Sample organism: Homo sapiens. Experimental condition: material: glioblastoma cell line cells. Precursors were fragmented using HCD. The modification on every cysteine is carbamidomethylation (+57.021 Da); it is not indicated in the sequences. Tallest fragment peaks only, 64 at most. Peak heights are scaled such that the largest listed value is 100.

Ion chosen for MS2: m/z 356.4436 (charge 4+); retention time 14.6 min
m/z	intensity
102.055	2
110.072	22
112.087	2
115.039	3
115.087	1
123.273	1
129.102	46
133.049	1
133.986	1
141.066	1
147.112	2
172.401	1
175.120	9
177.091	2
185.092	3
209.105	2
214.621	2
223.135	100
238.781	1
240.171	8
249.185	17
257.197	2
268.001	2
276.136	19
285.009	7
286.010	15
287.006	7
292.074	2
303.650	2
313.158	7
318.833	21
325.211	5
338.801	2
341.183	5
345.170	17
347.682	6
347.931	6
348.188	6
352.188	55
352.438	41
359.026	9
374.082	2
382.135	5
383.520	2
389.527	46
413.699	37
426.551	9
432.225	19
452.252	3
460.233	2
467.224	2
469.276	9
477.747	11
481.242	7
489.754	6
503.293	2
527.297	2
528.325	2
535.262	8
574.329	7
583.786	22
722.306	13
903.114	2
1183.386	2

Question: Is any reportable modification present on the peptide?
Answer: No, none to report.

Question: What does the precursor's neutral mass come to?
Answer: Mass (neutral) 1421.745 Da, computed as (m/z − 1.00728) × 4.

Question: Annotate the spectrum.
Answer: y_1 = 175.120, y_3++ = 223.135, y_5++ = 345.170, y_6++ = 413.699, y_6+++ = 276.136, y_7++ = 477.747, y_7+++ = 318.833, y_8++ = 535.262, y_9++ = 583.786, y_9+++ = 389.527, y_10+++ = 432.225, b_2 = 257.197, b_2++ = 129.102, b_4 = 469.276, b_8++ = 489.754, y_3-NH3++ = 214.621, b_2-NH3 = 240.171, b_4-NH3 = 452.252, b_8-NH3++ = 481.242, prec-NH3++++ = 352.188, int(KPD) = 341.183, int(HED) = 382.135, int(PDKHED) = 722.306, Imm-E = 102.055, Imm-H = 110.072, Imm-R-NH3 = 112.087, prec-NH3++++ iso1 = 352.438

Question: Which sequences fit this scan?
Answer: KKPDKHEDNRR 0.99

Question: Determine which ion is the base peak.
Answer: m/z 223.135 = y_3++; the last 3 residues (NRR), charge 2+.

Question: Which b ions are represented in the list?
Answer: b2, b4 and b8.

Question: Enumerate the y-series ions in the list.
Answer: y1, y3, y5, y6, y7, y8, y9 and y10.